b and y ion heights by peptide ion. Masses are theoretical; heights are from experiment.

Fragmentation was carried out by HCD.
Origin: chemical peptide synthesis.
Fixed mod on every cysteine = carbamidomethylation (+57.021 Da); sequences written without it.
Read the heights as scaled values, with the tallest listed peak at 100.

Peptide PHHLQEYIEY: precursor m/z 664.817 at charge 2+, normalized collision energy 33
> 182.081 <58> y1
> 235.119 <19> b2
> 307.164 <10> b5 2+
> 311.124 <8> y2
> 371.685 <40> b6 2+
> 372.178 <31> b3
> 424.208 <2> y3
> 453.217 <76> b7 2+
> 485.262 <21> b4
> 509.759 <9> b8 2+
> 574.280 <4> b9 2+
> 613.320 <18> b5
> 742.363 <61> b6
> 905.426 <100> b7
> 1018.510 <28> b8
> 1147.553 <9> b9

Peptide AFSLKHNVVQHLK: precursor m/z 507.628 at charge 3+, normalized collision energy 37
> 147.113 <100> y1
> 219.113 <68> b2
> 260.197 <66> y2
> 306.145 <25> b3
> 397.256 <75> y3
> 399.716 <27> b7 2+
> 487.780 <100> y8 2+
> 525.314 <38> y4
> 551.828 <38> y9 2+
> 608.370 <21> y10 2+
> 624.383 <99> y5
> 651.886 <98> y11 2+
> 723.451 <46> y6
> 725.420 <16> y12 2+
> 798.426 <15> b7
> 837.494 <83> y7
> 897.494 <5> b8
> 974.553 <94> y8
> 1102.648 <8> y9
> 1124.621 <5> b10

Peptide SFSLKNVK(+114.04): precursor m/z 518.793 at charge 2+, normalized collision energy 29
> 235.108 <50> b2
> 261.156 <43> y1
> 322.140 <17> b3
> 360.224 <14> y2
> 401.743 <6> y6 2+
> 435.224 <3> b4
> 474.267 <15> y3
> 475.277 <7> y7 2+
> 563.319 <3> b5
> 602.362 <29> y4
> 677.362 <9> b6
> 715.446 <21> y5
> 776.430 <20> b7
> 802.478 <100> y6
> 949.547 <1> y7